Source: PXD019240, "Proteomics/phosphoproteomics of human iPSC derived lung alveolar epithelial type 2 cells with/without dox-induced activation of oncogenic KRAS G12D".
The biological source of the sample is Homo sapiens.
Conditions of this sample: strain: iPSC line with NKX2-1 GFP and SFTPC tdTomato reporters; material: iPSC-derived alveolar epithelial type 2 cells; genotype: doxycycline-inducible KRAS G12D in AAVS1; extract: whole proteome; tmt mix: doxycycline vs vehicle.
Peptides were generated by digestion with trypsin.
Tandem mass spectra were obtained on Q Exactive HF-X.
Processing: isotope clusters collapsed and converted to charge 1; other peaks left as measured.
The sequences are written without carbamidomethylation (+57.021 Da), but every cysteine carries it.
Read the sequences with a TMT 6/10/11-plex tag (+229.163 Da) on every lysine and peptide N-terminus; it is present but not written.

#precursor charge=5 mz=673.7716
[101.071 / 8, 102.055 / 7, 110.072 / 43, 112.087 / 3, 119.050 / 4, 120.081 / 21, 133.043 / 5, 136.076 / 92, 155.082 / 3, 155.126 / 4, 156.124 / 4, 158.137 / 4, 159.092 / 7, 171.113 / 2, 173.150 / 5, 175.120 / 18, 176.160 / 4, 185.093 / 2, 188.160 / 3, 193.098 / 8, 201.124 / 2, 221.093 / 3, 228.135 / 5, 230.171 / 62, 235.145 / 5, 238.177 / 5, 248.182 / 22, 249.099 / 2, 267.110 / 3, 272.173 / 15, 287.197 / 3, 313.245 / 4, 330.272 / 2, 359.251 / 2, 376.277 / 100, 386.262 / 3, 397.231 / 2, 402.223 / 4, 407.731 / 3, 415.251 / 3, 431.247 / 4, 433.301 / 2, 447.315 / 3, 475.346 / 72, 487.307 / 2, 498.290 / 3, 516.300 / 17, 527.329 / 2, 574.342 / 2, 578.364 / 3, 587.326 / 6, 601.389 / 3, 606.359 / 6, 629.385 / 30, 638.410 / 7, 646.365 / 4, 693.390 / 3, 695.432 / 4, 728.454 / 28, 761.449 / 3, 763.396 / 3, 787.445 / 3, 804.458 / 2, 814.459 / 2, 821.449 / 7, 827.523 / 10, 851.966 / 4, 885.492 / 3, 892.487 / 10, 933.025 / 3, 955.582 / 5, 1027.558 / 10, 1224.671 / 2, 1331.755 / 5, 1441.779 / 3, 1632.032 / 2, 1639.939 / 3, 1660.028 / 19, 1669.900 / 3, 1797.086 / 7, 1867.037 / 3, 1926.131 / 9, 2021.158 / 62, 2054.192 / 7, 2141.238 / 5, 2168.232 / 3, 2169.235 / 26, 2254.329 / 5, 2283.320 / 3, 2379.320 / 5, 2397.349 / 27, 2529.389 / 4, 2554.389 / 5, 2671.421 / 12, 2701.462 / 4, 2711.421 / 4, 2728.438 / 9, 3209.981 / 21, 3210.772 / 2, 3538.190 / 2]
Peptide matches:
* GQTLVVQFTVKHEQNIDCGGGYVK | 0.99
Elemental formula: C141[13C]12H245N36[15N]3O43S
Calculated mass: 3363.8218 Da
Share of listed intensity explained: 59%
Backbone bonds with an ion: 15 of 23
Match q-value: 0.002
From protein: Calreticulin (CALR, P27797)
Location: 88-111
Taxon: Homo sapiens
Measured neutral mass: 3363.822 Da
Residues the ladder does not order: G1-Q2, F8-K11, I16-G20
Fragment annotation:
m/z 101.071: imm(Q)
m/z 102.055: imm(E)
m/z 110.072: imm(H)
m/z 120.081: imm(F)
m/z 133.043: imm(C(cam))
m/z 136.076: imm(Y)
m/z 193.098: internal-GY-CO
m/z 201.124: internal-TV
m/z 221.093: internal-GY
m/z 228.135: internal-VQ
m/z 230.171: intact tag
m/z 238.177: y2++
m/z 249.099: internal-HE-H2O
m/z 267.110: internal-HE
m/z 359.251: y1-NH3
m/z 376.277: y1
m/z 415.251: b2
m/z 475.346: y2
m/z 498.290: b3-H2O
m/z 516.300: b3
m/z 601.389: a4
m/z 629.385: b4
m/z 638.410: y3
m/z 695.432: y4
m/z 728.454: b5
m/z 827.523: b6
m/z 955.582: b7
m/z 1632.032: a11
m/z 1660.028: b11
m/z 1797.086: b12
m/z 1926.131: b13
m/z 2054.192: b14
m/z 2168.232: b15
m/z 2379.320: b17-NH3